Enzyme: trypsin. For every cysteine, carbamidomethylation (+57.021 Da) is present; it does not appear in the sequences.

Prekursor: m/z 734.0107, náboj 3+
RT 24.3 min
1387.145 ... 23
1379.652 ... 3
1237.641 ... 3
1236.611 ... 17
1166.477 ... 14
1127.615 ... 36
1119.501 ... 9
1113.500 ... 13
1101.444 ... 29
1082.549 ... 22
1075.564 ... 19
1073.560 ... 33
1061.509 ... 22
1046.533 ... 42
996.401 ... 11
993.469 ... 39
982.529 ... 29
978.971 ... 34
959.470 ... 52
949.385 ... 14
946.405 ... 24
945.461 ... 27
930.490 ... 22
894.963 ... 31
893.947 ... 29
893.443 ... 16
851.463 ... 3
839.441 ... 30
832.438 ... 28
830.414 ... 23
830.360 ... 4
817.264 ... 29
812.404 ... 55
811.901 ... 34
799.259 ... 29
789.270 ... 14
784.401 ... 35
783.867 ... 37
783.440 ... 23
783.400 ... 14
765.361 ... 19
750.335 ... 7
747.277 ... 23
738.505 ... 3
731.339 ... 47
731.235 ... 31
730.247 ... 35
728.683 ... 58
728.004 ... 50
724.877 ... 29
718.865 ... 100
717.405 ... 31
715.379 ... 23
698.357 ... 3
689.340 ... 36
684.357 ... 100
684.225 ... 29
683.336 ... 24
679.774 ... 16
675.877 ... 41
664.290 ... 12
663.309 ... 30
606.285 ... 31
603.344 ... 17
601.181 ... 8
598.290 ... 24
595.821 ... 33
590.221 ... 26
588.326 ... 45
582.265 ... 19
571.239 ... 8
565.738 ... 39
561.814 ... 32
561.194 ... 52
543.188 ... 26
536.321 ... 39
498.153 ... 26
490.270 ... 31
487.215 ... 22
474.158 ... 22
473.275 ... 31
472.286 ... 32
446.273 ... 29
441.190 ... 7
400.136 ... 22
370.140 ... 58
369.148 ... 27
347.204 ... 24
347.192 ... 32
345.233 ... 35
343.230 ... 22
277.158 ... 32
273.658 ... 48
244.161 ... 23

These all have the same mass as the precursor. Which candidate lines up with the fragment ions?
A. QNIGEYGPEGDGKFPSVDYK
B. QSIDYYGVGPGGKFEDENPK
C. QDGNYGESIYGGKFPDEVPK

Best fit: C

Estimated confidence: firm
Assignments:
* 244.161 = y(2)
* 343.230 = y(3)
* 472.286 = y(4)
* 561.194 = b(5)-NH3
* 684.357 = y(6)
* 718.865 = y(13)²⁺
* 728.004 = prec-H2O³⁺
* 750.335 = b(14)-NH3²⁺
* 783.400 = y(14)²⁺
* 811.901 = y(15)²⁺
* 812.404 = y(15)²⁺ 13C
* 893.443 = y(16)²⁺
* 893.947 = y(16)²⁺ 13C
* 946.405 = b(9)-H2O
* 978.971 = y(18)²⁺
* 1073.560 = y(10)
* 1166.477 = b(11)-H2O
* 1236.611 = y(11)